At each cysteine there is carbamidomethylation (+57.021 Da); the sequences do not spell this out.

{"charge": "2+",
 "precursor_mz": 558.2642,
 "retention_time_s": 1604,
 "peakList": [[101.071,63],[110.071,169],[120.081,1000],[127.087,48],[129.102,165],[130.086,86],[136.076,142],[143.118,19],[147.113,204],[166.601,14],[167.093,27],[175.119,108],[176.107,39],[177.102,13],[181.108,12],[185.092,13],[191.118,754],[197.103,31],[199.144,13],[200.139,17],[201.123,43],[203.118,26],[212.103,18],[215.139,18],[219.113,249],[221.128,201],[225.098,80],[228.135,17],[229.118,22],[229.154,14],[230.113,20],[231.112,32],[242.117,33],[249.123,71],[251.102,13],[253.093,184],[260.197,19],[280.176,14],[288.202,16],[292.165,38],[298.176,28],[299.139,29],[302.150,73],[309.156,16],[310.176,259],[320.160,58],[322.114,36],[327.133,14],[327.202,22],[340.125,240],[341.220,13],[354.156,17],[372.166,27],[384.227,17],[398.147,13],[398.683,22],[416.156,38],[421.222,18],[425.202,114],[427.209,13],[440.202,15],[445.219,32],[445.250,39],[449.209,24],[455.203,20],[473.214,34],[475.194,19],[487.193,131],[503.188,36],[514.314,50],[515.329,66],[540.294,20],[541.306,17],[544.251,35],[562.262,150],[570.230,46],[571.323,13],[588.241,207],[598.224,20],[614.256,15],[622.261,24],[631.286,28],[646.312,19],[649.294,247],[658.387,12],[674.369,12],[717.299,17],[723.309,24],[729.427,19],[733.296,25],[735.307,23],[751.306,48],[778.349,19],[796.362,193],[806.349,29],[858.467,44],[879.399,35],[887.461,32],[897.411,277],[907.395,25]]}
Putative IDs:
1. AFTFSHDYK	99%
Precursor error: +4.9 ppm | Intensity explained: 76% | Cleavages seen: 7 of 8 | Neutral mass: 1114.514 Da | Order not fixed by the main ion series: A1-F2
Identified fragments: immonium H at 110.071; immonium F at 120.081; y1-H2O+ at 129.102; y1-NH3+ at 130.086; immonium Y at 136.076; y1+ at 147.113; a2+ at 191.118; int SH-CO at 197.103; b2+ at 219.113; int FT-CO at 221.128; int SH at 225.098; int FT-H2O at 231.112; int FT at 249.123; int HD at 253.093; a3+ at 292.165; b3-H2O+ at 302.150; y2+ at 310.176; b3+ at 320.160; int SHD-H2O at 322.114; int SHD at 340.125; int FSH-H2O at 354.156; int FSH at 372.166; y6++ at 398.683; int HDY at 416.156; y3+ at 425.202; y7-H2O++ at 440.202; y7++ at 449.209; int TFSH at 473.214; int FSHD at 487.193; int SHDY at 503.188; y4-H2O+ at 544.251; y4+ at 562.262; y5-H2O+ at 631.286; y5+ at 649.294; y6-H2O+ at 778.349; y6+ at 796.362; b7+ at 806.349; y7-H2O+ at 879.399; y7+ at 897.411

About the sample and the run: The analysed material came from Homo sapiens. Recorded for this sample: clinical group: histologically normal; time: adult; material: lung; extract: basic reversed-phase peptide fractionation; method: basic reversed-phase fractionation, LTQ Orbitrap Velos; fraction: 23. Peptides were fragmented with HCD.